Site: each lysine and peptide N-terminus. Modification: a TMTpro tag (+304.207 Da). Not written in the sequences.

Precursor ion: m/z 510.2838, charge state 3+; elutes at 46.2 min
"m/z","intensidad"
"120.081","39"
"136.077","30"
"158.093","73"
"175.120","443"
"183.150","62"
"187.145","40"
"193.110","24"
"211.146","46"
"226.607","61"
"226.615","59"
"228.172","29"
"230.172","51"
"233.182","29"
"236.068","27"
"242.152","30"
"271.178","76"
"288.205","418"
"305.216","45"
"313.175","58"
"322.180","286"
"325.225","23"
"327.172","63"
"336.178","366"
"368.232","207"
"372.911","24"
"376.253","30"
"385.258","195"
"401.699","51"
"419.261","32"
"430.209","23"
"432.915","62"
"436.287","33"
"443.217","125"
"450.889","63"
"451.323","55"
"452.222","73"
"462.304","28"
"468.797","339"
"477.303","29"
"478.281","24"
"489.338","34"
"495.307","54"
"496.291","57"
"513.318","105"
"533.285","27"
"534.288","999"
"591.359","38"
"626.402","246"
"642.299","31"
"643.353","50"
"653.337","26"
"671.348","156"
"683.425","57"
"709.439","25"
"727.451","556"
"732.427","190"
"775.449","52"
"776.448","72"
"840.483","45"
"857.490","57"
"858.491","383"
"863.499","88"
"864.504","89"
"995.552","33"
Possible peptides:
- GGDHMTLQPLR 0.99
Modified residues: only the fixed ones
Formula: C59[13C]7H110N18[15N]2O19S
Theoretical neutral mass: 1527.8152 Da
Mass error: +9.4 ppm
Share of listed intensity explained: 70%
Protein match: Palmitoyltransferase ZDHHC8 (Zdhhc8, Q5Y5T5)
Location: 440-450
Taxon: Mus musculus
Neutral mass: 1527.830 Da
Assignments: 158.093 is y1-NH3; 175.120 is y1; 183.150 is int PL-CO; 211.146 is int PL; 242.152 is int LQ; 271.178 is y2-NH3; 288.205 is y2; 305.216 is intact tag; 327.172 is b4-H2O++; 336.178 is b4++; 368.232 is y3-NH3; 385.258 is y3; 401.699 is b5++; 419.261 is b2; 443.217 is b6-H2O++; 452.222 is b6++; 495.307 is y4-H2O; 496.291 is y4-NH3; 513.318 is y4; 534.288 is b3; 626.402 is y5; 643.353 is a4; 653.337 is b4-H2O; 671.348 is b4; 709.439 is y6-H2O; 727.451 is y6; 840.483 is y7-H2O; 858.491 is y7; 995.552 is y8

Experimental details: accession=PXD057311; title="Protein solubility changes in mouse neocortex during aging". The origin of the sample is Mus musculus. Conditions of this sample: run type: fraction series; material: neocortex; fraction: basic pH fraction 64. Enzyme used for proteolysis: trypsin. MS instrument: Orbitrap Exploris 480 | fragmentation: HCD.